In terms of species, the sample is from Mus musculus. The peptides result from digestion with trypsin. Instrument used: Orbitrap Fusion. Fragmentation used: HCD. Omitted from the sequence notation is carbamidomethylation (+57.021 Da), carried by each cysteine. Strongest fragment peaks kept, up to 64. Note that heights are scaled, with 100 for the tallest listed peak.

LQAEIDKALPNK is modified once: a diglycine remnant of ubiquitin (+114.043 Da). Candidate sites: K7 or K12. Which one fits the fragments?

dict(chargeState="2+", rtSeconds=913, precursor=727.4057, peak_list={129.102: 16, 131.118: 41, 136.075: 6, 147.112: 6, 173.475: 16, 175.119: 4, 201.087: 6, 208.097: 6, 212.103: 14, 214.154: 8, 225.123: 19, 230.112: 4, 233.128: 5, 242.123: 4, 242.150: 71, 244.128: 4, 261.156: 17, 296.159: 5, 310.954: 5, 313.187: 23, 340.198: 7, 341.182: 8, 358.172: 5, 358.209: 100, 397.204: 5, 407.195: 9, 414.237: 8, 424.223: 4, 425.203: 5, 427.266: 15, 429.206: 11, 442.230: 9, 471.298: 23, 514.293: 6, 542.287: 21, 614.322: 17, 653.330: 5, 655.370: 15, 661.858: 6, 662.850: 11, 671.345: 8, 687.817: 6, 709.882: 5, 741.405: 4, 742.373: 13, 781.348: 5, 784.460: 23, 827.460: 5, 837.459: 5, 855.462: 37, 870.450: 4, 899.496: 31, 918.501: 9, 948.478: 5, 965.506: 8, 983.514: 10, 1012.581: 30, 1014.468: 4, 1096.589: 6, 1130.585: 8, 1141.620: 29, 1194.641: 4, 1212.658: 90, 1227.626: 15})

The residue carrying it is K7: LQAEIDK(+114.04)ALPNK. A fit to y3 at 358.209, y4 at 471.298 and b8 at 983.514 is obtained with K7 and not with K12.

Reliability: 99%
What each peak is: 129.102 is y1-H2O, 147.112 is y1, 201.087 is int. AE, 212.103 is int. PN, 214.154 is a2, 225.123 is b2-NH3, 242.150 is b2, 244.128 is y2-NH3, 261.156 is y2, 296.159 is b3-NH3, 313.187 is b3, 340.198 is y3-H2O, 341.182 is y3-NH3, 358.172 is int. DK(+114.04), 358.209 is y3, 414.237 is a4, 424.223 is b4-H2O, 425.203 is b4-NH3, 427.266 is int. K(+114.04)AL, 429.206 is int. DK(+114.04)A, 442.230 is b4, 471.298 is y4, 661.858 is y11-H2O(2+), 784.460 is y6, 899.496 is y7, 965.506 is b8-H2O, 983.514 is b8, 1012.581 is y8, 1141.620 is y9, 1194.641 is y10-H2O, 1212.658 is y10